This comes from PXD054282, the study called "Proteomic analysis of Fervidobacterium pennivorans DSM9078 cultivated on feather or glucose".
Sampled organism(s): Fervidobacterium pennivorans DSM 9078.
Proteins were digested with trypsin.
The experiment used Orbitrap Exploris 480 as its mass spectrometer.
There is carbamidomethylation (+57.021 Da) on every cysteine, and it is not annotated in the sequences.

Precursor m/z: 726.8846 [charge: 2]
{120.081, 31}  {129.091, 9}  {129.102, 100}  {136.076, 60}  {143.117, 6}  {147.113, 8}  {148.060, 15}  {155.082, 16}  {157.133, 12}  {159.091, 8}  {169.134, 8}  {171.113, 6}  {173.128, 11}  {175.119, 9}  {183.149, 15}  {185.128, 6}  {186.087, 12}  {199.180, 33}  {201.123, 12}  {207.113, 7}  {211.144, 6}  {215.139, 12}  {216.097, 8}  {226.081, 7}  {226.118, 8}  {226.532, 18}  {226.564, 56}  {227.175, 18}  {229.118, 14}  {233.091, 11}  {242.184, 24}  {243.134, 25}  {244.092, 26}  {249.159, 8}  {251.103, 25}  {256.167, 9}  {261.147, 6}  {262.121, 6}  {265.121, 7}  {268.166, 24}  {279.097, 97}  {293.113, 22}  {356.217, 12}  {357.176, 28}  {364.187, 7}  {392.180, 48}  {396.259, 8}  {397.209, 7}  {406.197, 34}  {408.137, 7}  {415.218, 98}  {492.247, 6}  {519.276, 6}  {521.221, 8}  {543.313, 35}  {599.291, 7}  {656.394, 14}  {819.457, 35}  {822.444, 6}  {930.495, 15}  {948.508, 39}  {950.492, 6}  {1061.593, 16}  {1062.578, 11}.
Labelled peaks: 148.06 y1 +E | 261.15 y2 +I | 415.22 y4 +PG | 543.31 y5 +K | 656.39 y6 +L | 819.46 y7 +Y | 948.51 y8 +E | 1061.59 y9 +L | 279.10 b2 +YD | 392.18 b3 +L | 243.13 y2-H2O | 397.21 y4-H2O | 930.50 y8-H2O | 251.10 a2 | 364.19 a3 | 143.12 int(GI-CO) | 155.08 int(PG) | 171.11 int(GI) | 199.18 int(LL-CO) | 201.12 int(DL-CO) | 227.18 int(LL) | 229.12 int(DL) | 242.18 int(LK) | 268.17 int(PGI) | 293.11 int(EY) | 356.22 int(LLE) | 396.26 int(LKPG) | 406.20 int(LEY) | 136.08 immonium Y
Matches:
#1 YDLLEYLKPGIE (prob. 99%)
Monoisotopic mass: 1451.7548 Da
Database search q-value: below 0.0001
From protein: Transcriptional regulator with HTH domain and aminotransferase domain (Ferpe_0343, H9UAE1)
Taxon: Fervidobacterium pennivorans
Neutral mass: 1451.755 Da